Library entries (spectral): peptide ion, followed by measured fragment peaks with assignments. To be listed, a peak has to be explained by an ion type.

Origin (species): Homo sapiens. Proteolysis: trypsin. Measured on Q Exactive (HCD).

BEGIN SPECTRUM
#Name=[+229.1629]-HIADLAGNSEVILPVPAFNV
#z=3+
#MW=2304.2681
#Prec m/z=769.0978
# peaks
120.081   50 [immonium F]; 141.102   36 [int PA-CO]; 169.097   86 [int PA];
169.133   28 [int PV-CO]; 197.129   27 [int PV]; 202.082   8 [int NS];
211.144   10 [int LP]; 215.103   21 [y2-NH3]; 230.170   38 [tag ion];
232.129   21 [y2]; 243.108   7 [int AGN]; 262.118   30 [int FN];
316.166   43 [int PAF]; 333.692   63 [b4 2+]; 365.219   10 [int PVPA];
367.229   37 [b1]; 379.198   10 [y3]; 390.234   45 [b5 2+];
425.753   36 [b6 2+]; 430.209   27 [int PAFN]; 454.263   36 [b7 2+];
480.313   33 [b2]; 511.285   44 [b8 2+]; 530.260   10 [y5-NH3];
545.796   56 [b9-H2O 2+]; 547.288   46 [y5]; 551.350   24 [b3];
554.801   56 [b9 2+]; 610.317   60 [b10-H2O 2+]; 619.322   64 [b10 2+];
659.850   9 [b11-H2O 2+]; 660.344   15 [b11-NH3 2+]; 666.378   100 [b4];
668.855   23 [b11 2+]; 779.461   62 [b5]; 850.498   69 [b6];
907.521   35 [b7]; 1021.564   27 [b8]; 1090.582   9 [b9-H2O];
1219.625   9 [b10-H2O]; 1237.636   27 [b10]; 1336.702   18 [b11];
1449.792   9 [b12]
END SPECTRUM
Reliability: 99%

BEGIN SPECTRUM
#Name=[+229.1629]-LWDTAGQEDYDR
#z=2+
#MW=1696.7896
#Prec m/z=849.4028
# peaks
136.076   13 [immonium Y]; 158.092   4 [y1-NH3]; 175.119   56 [y1];
230.170   100 [tag ion]; 273.120   8 [y2-NH3]; 290.145   5 [y2];
315.259   29 [a1]; 343.254   39 [b1]; 436.182   4 [y3-NH3];
453.209   48 [y3]; 501.338   4 [a2]; 529.333   14 [b2];
568.237   5 [y4]; 644.361   38 [b3]; 745.408   9 [b4];
816.447   12 [b5]; 873.464   4 [b6]; 882.359   4 [y7];
1001.520   5 [b7]; 1054.444   43 [y9]; 1169.473   11 [y10];
1245.603   18 [b9]; 1355.555   16 [y11]; 1523.667   3 [b11]
END SPECTRUM
Reliability: 99%

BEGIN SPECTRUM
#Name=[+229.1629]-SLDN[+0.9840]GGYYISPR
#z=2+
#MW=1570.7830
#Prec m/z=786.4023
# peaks
136.076   43 [immonium Y]; 158.093   3 [y1-NH3]; 175.119   19 [y1];
230.170   75 [tag ion]; 255.144   27 [y2-NH3]; 272.172   9 [y2];
289.206   6 [a1]; 317.202   32 [b1]; 342.177   8 [y3-NH3];
430.285   6 [b2]; 545.313   32 [b3]; 660.340   54 [b4];
774.385   10 [b6]; 777.395   6 [precursor-H2O 2+]; 912.458   100 [y8];
937.447   21 [b7]; 1027.480   43 [y9]; 1100.513   11 [b8]
END SPECTRUM
Reliability: 99%

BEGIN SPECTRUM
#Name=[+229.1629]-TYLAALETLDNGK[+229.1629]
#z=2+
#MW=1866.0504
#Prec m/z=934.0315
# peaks
136.076   2 [immonium Y]; 230.170   100 [tag ion]; 256.165   5 [int LAA];
303.223   20 [a1]; 331.218   52 [b1]; 376.276   27 [y1];
433.298   30 [y2]; 466.287   19 [a2]; 476.271   10 [b2-H2O];
494.282   78 [b2]; 530.314   6 [y3-NH3]; 547.340   72 [y3];
579.370   23 [a3]; 607.366   73 [b3]; 645.341   5 [y4-NH3];
650.408   8 [a4]; 662.368   27 [y4]; 678.403   69 [b4];
721.444   3 [a5]; 749.440   67 [b5]; 775.451   15 [y5];
862.524   27 [b6]; 876.501   26 [y6]; 925.028   7 [precursor-H2O 2+];
925.521   9 [precursor-NH3 2+]; 987.523   6 [y7-H2O]; 988.511   2 [y7-NH3];
991.567   25 [b7]; 1005.540   18 [y7]; 1074.610   3 [b8-H2O];
1092.613   11 [b8]; 1118.625   21 [y8]; 1187.688   5 [b9-H2O];
1189.667   25 [y9]; 1260.697   19 [y10]; 1320.726   14 [b10];
1373.782   5 [y11]; 1434.775   2 [b11]; 1536.848   5 [y12]
END SPECTRUM
Reliability: 99%

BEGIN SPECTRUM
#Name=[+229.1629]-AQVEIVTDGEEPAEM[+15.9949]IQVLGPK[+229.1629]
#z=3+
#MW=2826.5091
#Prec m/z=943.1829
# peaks
141.102   8 [int PA-CO]; 169.097   13 [int PA]; 187.071   9 [int GE];
230.170   42 [tag ion]; 273.212   12 [a1]; 274.103   3 [int TDG];
298.140   21 [int EPA]; 301.207   24 [b1]; 376.275   30 [y1];
429.266   40 [b2]; 473.328   67 [y2]; 500.339   10 [a3];
528.334   32 [b3]; 530.350   100 [y3]; 629.383   10 [a4];
643.434   70 [y4]; 657.377   92 [b4]; 742.505   80 [y5];
770.461   77 [b5]; 853.534   12 [y6-NH3]; 869.529   68 [b6];
921.841   6 [precursor-CH4SO 3+]; 970.574   15 [b7]; 1085.604   29 [b8];
1142.626   9 [b9]; 1271.668   22 [b10]; 1363.813   9 [y11-CH4SO];
1364.817   10 [y11-CH4SO 13C]; 1372.714   8 [a11]; 1400.708   39 [b11]
END SPECTRUM
Reliability: 85%
Could also be: [+229.1629]-AQVEIVTDGEEP[+15.9949]AEMIQVLGPK[+229.1629] (confidence 5%)

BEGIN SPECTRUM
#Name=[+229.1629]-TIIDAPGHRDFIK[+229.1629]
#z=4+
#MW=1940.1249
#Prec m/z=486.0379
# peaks
120.081   5 [immonium F]; 155.082   2 [int PG]; 195.088   6 [int GH];
229.118   5 [int ID]; 230.170   40 [tag ion]; 292.140   3 [int PGH];
303.223   10 [a1]; 331.218   52 [b1]; 348.876   3 [y6 3+];
376.275   49 [y1]; 400.234   9 [y8 3+]; 400.568   10 [y8 3+ 13C];
416.307   18 [a2]; 426.291   9 [b2-H2O]; 444.302   100 [b2];
454.280   7 [y5 2+]; 466.215   4 [int GHRD]; 489.360   12 [y2];
514.297   4 [y6-NH3 2+]; 522.811   17 [y6 2+]; 529.391   4 [a3];
542.810   3 [y7-NH3 2+]; 551.322   67 [y7 2+]; 557.386   27 [b3];
563.267   6 [int PGHRD]; 591.334   13 [y8-NH3 2+]; 599.848   81 [y8 2+];
635.365   22 [y9 2+]; 636.427   15 [y3]; 672.413   100 [b4];
692.880   9 [y10 2+]; 693.379   10 [y10 2+ 13C]; 710.338   5 [int PGHRDF];
743.449   10 [b5]; 751.454   13 [y4]; 890.524   5 [y5-NH3]
END SPECTRUM
Reliability: 99%